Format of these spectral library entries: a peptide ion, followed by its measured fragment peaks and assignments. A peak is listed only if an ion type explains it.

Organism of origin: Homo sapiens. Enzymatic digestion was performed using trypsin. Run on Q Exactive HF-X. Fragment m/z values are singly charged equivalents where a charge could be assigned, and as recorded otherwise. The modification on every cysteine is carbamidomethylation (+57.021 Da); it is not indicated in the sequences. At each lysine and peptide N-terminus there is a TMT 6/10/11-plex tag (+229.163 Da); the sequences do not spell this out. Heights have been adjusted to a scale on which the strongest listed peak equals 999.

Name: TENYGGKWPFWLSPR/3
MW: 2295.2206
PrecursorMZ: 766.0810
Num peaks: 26
102.055 44 Imm-E
112.087 38 Imm-R-NH3
120.081 189 Imm-F
136.076 216 Imm-Y
158.092 55 y_1-NH3+
159.092 213 Imm-W
175.119 223 y_1+
230.170 898 whole tag
255.145 106 y_2-NH3+
272.171 53 y_2+
331.217 52 b_1+
460.259 56 b_2+
472.287 48 y_4+
574.300 54 b_3+
658.364 53 y_5+
902.487 122 y_7+
1088.560 59 y_8+
1180.667 58 a_7+
1208.669 141 b_7+
1366.747 130 a_8+
1394.745 187 b_8+
1610.864 80 a_10+
1638.857 148 b_10+
1796.943 51 a_11+
1824.936 84 b_11+
2296.221 999 parent+
Conf.: confident

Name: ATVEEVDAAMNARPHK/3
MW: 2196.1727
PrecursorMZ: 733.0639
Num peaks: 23
110.071 183 Imm-H
230.170 473 whole tag
273.212 53 a_1+
301.207 69 b_1+
376.276 233 y_1+
402.255 60 b_2+
473.329 75 a_3+
501.323 48 b_3+
610.388 100 y_3+
630.366 53 b_4+
759.409 70 b_5+
858.478 35 b_6+
973.505 67 b_7+
1044.538 26 b_8+
1153.644 30 y_8+
1224.682 177 y_9+
1339.705 33 y_10+
1438.772 30 y_11+
1587.798 26 b_13+
1696.854 26 y_13+
1795.927 31 y_14+
1896.974 34 y_15+
2197.186 999 parent+
Conf.: confident